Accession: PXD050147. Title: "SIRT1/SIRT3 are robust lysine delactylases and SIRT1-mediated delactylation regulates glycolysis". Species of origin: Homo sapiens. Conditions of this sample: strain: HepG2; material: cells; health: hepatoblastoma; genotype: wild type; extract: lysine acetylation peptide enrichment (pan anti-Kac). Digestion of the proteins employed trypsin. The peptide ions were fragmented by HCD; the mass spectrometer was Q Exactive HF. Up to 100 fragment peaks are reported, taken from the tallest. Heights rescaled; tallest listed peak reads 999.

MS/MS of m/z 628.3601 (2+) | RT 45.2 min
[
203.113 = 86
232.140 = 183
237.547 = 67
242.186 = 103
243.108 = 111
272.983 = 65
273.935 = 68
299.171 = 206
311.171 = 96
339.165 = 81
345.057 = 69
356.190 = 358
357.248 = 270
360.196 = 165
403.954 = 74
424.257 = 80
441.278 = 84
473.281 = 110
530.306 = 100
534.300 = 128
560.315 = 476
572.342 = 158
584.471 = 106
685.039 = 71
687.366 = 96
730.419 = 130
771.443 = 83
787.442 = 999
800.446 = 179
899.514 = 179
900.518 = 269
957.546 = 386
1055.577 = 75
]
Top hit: LGQGLGK(+42.01)SLQGR (confident)
Monoisotopic mass: 1254.7044 Da; Intensity explained: 63%; Backbone bonds with an ion: 8 of 11; Protein's organism: Homo sapiens; Observed mass: 1254.706 Da; Stretches of unproven order: L1-Q3, G11-R12
Peak annotations: y2+ +GR at 232.140, y3+ +Q at 360.196, y4+ +L at 473.281, y5+ +S at 560.315, y6+ +K(+42.01) at 730.419, y7+ +G at 787.442, y8+ +L at 900.518, y9+ +G at 957.546, b3+ +LGQ at 299.171, b4+ +G at 356.190, y10-H2O++ at 534.300, b4-NH3+ at 339.165, GQG internal at 243.108